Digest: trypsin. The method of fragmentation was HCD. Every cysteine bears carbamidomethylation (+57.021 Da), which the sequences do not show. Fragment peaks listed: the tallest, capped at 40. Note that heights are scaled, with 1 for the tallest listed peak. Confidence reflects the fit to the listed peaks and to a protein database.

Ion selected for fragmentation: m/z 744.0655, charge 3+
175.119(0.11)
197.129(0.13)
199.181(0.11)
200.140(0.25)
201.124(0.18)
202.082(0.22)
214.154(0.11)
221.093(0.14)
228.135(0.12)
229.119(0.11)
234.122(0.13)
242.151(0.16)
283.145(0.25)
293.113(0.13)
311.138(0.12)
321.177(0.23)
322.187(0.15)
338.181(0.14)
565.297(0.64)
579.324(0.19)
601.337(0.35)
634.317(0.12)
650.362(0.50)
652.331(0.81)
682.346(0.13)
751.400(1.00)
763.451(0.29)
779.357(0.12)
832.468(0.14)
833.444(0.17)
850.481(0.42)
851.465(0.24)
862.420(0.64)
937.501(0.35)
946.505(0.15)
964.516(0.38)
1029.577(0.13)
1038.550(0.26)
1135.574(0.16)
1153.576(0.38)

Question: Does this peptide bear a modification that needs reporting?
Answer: The answer is no.

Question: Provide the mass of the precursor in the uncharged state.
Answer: Result 2229.175 Da; calc: (m/z − 1.00728) × 3.

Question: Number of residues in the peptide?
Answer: 22 residues in total.

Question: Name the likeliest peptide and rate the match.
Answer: ISHAGLALSNLDTSVVSPFSSK (0.99)

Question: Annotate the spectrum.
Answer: y3 at 321.18 | y5 at 565.30 | y6 at 652.33 | y7 at 751.40 | y9 at 937.50 | y10 at 1038.55 | y11 at 1153.58 | b2 at 201.12 | b3 at 338.18 | b6 at 579.32 | b7 at 650.36 | b8 at 763.45 | b9 at 850.48 | b10 at 964.52 | b17++ at 833.44 | y6-H2O at 634.32 | y11-H2O at 1135.57 | b9-H2O at 832.47 | b10-H2O at 946.51 | b14-NH3++ at 682.35 | internal-NL-CO at 200.14 | internal-SN at 202.08 | internal-NL at 228.14 | internal-LD at 229.12 | internal-AGL at 242.15

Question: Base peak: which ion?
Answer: The ion y7 accounts for m/z 751.400: the last 7 residues (VSPFSSK), charge 1+.

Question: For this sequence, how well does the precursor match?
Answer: Since the calculated m/z is 744.0620, the error works out to +4.7 ppm.

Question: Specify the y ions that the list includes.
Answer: y3, y5, y6, y7, y9, y10 and y11.